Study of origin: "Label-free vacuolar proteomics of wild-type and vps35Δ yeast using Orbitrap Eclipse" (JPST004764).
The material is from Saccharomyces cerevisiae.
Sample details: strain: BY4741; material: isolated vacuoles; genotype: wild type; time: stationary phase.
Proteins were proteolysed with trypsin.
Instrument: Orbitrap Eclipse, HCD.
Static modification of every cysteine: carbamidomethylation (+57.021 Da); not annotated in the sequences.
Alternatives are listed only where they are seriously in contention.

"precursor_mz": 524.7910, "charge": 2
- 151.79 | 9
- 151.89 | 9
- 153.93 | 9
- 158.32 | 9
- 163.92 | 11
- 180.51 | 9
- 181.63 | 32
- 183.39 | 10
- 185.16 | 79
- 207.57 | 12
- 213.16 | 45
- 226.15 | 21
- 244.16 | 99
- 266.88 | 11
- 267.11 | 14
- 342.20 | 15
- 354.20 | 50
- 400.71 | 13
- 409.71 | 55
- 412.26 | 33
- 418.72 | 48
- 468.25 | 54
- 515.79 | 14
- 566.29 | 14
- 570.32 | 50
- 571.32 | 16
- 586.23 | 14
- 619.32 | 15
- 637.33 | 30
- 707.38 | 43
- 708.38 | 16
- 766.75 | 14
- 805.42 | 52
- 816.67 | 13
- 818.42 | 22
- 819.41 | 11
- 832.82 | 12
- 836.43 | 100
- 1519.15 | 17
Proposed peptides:
* IVEHSAPAPK (firm, 99%)
Mods: none | Formula: C47H77N13O14 | Calculated mass: 1047.5713 Da | Mass error: -3.7 ppm | Cleavages seen: 7 of 9 | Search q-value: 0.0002 | From protein: Protein AST1 (AST1, P35183) | Organism: Saccharomyces cerevisiae | Cleavage: one end was not made by the enzyme | Stretches of unproven order: P7-A8, P9-K10
Identified fragments: 185.16: a2; 213.16: b2; 226.15: y2-H2O; 244.16: y2; 267.11: EH internal; 342.20: b3; 354.20: y7^2+; 409.71: y8-H2O^2+; 412.26: y4; 418.72: y8^2+; 468.25: y9^2+; 515.79: precursor-H2O^2+; 566.29: b5; 570.32: y6; 619.32: b6-H2O; 637.33: b6; 707.38: y7; 805.42: b8; 818.42: y8-H2O; 819.41: y8-NH3; 836.43: y8